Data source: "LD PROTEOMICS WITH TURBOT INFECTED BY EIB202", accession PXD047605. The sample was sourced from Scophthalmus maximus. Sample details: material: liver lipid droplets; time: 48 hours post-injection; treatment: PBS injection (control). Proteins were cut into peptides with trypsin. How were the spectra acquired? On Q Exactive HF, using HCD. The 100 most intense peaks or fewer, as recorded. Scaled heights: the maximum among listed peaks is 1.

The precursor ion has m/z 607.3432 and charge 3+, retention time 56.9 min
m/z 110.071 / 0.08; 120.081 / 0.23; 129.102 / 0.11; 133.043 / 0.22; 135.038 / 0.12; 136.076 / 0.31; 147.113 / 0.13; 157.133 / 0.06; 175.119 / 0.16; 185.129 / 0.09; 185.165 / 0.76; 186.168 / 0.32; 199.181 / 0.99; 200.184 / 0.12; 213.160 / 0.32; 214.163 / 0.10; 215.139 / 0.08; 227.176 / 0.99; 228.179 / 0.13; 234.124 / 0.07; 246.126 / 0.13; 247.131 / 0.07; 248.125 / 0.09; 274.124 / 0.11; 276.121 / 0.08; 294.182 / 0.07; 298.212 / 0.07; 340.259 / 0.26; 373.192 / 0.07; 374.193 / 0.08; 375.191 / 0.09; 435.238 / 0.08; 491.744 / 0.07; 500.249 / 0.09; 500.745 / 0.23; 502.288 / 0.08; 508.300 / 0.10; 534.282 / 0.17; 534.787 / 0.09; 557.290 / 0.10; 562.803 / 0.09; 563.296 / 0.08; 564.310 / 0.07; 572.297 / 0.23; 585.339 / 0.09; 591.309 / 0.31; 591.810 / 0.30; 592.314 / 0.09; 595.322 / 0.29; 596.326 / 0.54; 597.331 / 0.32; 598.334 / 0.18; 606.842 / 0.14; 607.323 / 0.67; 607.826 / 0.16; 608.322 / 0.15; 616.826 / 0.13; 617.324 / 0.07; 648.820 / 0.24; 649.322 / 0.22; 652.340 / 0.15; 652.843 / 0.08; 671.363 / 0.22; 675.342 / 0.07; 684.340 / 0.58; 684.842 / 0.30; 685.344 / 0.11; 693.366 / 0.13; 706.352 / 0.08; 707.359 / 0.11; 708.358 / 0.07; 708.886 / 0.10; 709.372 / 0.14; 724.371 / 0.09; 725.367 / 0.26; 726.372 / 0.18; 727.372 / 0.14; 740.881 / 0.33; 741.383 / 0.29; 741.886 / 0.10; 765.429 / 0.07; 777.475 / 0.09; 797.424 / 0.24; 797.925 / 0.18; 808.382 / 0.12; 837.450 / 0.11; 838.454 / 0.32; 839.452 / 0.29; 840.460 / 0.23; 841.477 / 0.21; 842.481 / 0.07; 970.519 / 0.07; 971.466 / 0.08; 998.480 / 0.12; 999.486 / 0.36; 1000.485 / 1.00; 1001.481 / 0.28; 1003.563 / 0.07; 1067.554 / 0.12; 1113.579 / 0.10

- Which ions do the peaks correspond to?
  110.071,Imm-H
175.119,y1
199.181,a2
200.184,a2 isotope
227.176,b2
228.179,b2 isotope
298.212,int. ILA
340.259,b3
435.238,y3
502.288,y9-CH4SO 2+
508.300,y4-CH4SO
534.282,y9 2+
534.787,y9 2+ isotope
562.803,y10 2+
572.297,y4
591.309,y11 2+
591.810,y11 2+ isotope
592.314,y11 2+ 2nd isotope
616.826,y12-CH4SO 2+
617.324,y12-CH4SO 2+ isotope
648.820,y12 2+
649.322,y12 2+ isotope
652.340,y13-CH4SO 2+
652.843,y13-CH4SO 2+ isotope
671.363,y5
675.342,y13-H2O 2+
684.340,y13 2+
684.842,y13 2+ isotope
685.344,y13 2+ 2nd isotope
708.886,y14-CH4SO 2+
740.881,y14 2+
741.383,y14 2+ isotope
741.886,y14 2+ 2nd isotope
765.429,y15-CH4SO 2+
777.475,y7-CH4SO
797.424,y15 2+
797.925,y15 2+ isotope
841.477,y7
842.481,y7 isotope
970.519,y8
1003.563,y9-CH4SO
1067.554,y9

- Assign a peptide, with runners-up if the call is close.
  LIILAN(+0.98)GGPEGLVHIM(+15.99)R, probability 99%

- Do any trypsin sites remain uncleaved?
  Missed cleavages: none.

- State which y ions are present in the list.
  y1, y3, y4, y5, y7, y8, y9, y10, y11, y12, y13, y14 and y15.